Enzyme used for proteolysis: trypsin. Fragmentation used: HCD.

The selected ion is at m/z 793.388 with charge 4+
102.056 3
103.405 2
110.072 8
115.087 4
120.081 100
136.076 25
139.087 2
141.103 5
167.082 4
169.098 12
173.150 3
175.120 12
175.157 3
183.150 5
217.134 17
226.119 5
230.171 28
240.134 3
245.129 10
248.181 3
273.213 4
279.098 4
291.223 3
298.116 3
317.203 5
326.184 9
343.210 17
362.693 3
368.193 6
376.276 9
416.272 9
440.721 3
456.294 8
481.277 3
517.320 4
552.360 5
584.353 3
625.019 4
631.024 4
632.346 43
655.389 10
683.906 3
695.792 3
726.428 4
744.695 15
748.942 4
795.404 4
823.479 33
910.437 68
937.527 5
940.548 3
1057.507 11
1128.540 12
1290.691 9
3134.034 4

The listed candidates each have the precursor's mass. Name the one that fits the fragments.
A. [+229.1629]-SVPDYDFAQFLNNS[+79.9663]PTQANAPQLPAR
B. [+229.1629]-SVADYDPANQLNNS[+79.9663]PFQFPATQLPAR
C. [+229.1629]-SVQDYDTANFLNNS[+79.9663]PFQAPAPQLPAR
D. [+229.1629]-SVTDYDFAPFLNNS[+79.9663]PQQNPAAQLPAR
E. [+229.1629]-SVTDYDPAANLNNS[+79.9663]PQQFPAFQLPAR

The answer is D.

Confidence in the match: very strong, 99%
Peak identities: imm(F) at 120.081 | imm(Y) at 136.076 | int. AP-CO at 141.103 | int. AP at 169.098 | y1 at 175.120 | int. PF-CO at 217.134 | int. PQ at 226.119 | cleaved tag at 230.171 | int. PAA at 240.134 | int. PF at 245.129 | int. DY at 279.098 | b1 at 317.203 | y3-NH3 at 326.184 | y3 at 343.210 | int. PAAQ at 368.193 | b2 at 416.272 | y4 at 456.294 | int. PAAQL at 481.277 | b3 at 517.320 | y5 at 584.353 | b4 at 632.346 | y6 at 655.389 | y7 at 726.428 | b5 at 795.404 | y8 at 823.479 | b6 at 910.437 | y9 at 937.527 | b7 at 1057.507 | b8 at 1128.540 | y12 at 1290.691